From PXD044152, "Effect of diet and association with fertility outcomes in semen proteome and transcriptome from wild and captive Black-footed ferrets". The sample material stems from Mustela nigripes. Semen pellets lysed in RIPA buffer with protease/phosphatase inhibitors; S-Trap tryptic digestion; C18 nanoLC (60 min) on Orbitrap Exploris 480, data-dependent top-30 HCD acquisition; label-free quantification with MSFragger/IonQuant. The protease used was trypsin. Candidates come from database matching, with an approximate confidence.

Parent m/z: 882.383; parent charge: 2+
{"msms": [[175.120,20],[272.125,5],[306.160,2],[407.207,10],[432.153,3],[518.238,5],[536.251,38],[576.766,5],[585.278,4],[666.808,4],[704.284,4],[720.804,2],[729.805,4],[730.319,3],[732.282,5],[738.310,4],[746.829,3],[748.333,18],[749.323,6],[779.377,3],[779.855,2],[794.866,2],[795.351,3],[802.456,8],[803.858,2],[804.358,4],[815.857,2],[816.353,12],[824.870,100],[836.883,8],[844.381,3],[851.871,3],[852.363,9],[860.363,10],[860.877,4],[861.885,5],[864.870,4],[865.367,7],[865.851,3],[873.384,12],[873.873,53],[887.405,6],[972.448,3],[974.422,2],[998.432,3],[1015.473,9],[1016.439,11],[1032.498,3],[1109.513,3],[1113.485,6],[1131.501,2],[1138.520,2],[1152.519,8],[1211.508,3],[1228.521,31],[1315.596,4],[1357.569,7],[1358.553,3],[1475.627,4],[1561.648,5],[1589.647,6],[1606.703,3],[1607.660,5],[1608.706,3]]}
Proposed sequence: DGVC[Carbamidomethyl]YHQRPDETMR
Posterior probability: 0.99
Modifications: carbamidomethylation on C4
Formula: C71H110N24O25S2
Matched intensity: 79%
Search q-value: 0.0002
Protein: Transmembrane protein 190 (TMEM190, M3Y7X8)
Residues: 64-77
Residues whose order the peaks leave open: G2-V3, Q7-R8
Fragment matches:
ion	m/z
y1	175.120
y2	306.160
y3	407.207
y4	536.251
y6	748.333
y8	1032.498
y9^2	585.278
y10^2	666.808
y11^2	746.829
y13^2	824.870
b3	272.125
b4	432.153
b6	732.282
b8	1016.439
b9	1113.485
b10	1228.521
b11	1357.569
b12^2	729.805
b13	1589.647
y4-H2O	518.238
y6-H2O	730.319
y7-NH3	887.405
y8-NH3	1015.473
y9-NH3	1152.519
y9-NH3^2	576.766
y10-NH3	1315.596
y11-NH3	1475.627
y11-NH3^2	738.310
y13-H2O^2	815.857
y13-NH3^2	816.353
b8-H2O	998.432
b10-NH3	1211.508
b12-H2O^2	720.804
a6	704.284
a13	1561.648
precursor-H2O^2	873.384
precursor-NH3^2	873.873